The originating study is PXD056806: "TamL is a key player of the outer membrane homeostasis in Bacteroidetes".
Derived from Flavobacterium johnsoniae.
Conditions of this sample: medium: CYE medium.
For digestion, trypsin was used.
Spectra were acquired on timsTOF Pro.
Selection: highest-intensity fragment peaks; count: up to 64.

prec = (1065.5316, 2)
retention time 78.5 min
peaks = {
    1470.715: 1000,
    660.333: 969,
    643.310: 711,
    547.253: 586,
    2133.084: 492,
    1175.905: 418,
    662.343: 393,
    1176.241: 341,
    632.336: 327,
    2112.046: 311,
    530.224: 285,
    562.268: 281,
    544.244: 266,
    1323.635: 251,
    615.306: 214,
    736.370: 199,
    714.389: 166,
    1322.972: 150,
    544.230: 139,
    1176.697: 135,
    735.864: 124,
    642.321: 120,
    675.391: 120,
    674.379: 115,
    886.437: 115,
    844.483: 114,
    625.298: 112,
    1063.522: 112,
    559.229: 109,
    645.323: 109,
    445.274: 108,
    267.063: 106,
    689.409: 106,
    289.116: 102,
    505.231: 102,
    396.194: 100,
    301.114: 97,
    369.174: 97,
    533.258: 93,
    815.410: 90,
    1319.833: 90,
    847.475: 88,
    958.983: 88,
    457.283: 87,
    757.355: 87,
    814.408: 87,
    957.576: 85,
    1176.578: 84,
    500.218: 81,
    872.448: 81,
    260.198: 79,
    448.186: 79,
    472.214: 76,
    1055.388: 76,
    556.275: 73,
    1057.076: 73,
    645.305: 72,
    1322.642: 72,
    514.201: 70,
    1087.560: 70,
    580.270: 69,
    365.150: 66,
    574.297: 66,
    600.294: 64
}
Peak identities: 260.198: y2 +LK | 714.389: y6 | 1470.715: y13 | 735.864: y13++ | 660.333: b6 | 814.408: b8 +PG | 396.194: b4-H2O | 544.244: b5-NH3 | 642.321: b6-H2O | 643.310: b6-NH3 | 632.336: a6 | 301.114: int. NGE | 736.370: y13++ 13C | 815.410: b8 13C
Proposed sequence: LNGEFVPGTESWVSFGYLK (0.60)
Observed mass: 2129.049 Da
Likely also present: EVFEIALQNEIAVTQAINK/2 at m/z 1065.57, with 445.274: y4 | 505.231: b4 | 674.379: y6 | 844.483: y8 | 957.576: y9